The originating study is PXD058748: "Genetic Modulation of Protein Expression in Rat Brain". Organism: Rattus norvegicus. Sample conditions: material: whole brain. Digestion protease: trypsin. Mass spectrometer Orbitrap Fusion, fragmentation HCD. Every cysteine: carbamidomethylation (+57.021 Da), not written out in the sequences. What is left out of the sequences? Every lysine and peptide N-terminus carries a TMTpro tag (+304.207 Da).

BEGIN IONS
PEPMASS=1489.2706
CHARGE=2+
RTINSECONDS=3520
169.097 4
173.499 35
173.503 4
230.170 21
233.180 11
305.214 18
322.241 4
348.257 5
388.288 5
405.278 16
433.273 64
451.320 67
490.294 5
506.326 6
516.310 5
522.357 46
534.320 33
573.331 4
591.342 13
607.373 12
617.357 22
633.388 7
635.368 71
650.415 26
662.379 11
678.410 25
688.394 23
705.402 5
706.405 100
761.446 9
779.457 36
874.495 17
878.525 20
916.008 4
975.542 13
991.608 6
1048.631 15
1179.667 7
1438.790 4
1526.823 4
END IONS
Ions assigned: 706.405 [b4+], 635.368 [b3+], 451.320 [y1+], 433.273 [b1+], 522.357 [y2+], 779.457 [y4+], 534.320 [b2+], 650.415 [y3+], 678.410 [a4+], 688.394 [b4-H2O+], 617.357 [b3-H2O+], 878.525 [y5+], 305.214 [intact tag], 874.495 [b6+], 405.278 [a1+], 1048.631 [y7+], 975.542 [b7+], 607.373 [a3+], 761.446 [y4-H2O+], 633.388 [y3-NH3+], 1179.667 [y8+], 991.608 [y6+], 506.326 [a2+], 516.310 [b2-H2O+], 169.097 [int AP], 1438.790 [y11+]
Interpretation: QTTAPATM(ox)STAASGTTMGLVEQAK (prob. 98%)
Chemical formula: C112[13C]14H215N29[15N]4O44S2 | Calculated mass: 2976.5393 Da | Mass error: -4.3 ppm | Bonds covered: 15 of 23 | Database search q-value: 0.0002 | Protein: Calcium/calmodulin-dependent protein kinase type II subunit beta (Camk2b, P08413) | Protein positions: 319-342 | Measured neutral mass: 2976.527 Da | Residues whose order the peaks leave open: P5-A6, M8-S13, G14-T16